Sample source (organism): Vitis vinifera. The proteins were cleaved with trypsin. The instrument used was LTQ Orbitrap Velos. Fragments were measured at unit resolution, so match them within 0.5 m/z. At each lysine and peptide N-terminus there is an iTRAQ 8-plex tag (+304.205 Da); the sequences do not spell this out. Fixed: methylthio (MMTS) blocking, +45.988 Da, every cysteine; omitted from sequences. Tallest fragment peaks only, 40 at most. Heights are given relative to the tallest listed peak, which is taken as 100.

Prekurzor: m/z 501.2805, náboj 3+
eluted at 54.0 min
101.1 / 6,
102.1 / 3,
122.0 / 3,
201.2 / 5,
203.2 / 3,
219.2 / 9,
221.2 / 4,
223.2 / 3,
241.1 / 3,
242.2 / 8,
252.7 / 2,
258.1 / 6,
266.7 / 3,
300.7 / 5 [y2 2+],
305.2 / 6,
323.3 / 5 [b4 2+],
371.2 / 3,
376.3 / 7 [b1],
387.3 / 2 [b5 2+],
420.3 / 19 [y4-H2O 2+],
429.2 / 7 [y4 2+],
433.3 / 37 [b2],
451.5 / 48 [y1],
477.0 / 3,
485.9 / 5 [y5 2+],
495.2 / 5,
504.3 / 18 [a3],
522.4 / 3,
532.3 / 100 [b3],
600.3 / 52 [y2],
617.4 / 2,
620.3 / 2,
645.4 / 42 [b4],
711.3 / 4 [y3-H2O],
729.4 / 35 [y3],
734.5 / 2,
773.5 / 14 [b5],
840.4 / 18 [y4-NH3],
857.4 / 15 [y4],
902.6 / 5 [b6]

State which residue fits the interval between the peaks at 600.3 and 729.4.
Delta = 129.1; match: glutamate (E) (residue mass 129.0).

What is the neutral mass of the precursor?
1500.820 Da, calculated as (m/z − 1.00728) × 3.

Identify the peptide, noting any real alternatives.
1) AGVIQECK	almost certain

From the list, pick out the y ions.
y1, y2, y3, y4 and y5.

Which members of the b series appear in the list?
b1, b2, b3, b4, b5 and b6.

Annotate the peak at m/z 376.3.
The ion observed at m/z 376.3 is b1. It represents the first residue (A), charge 1+.

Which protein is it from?
30S ribosomal protein S21, chloroplastic (VitviT2T_022226, A0ABY9D9Y2), residues 118 to 125 (other genes whose proteins hold it: 2).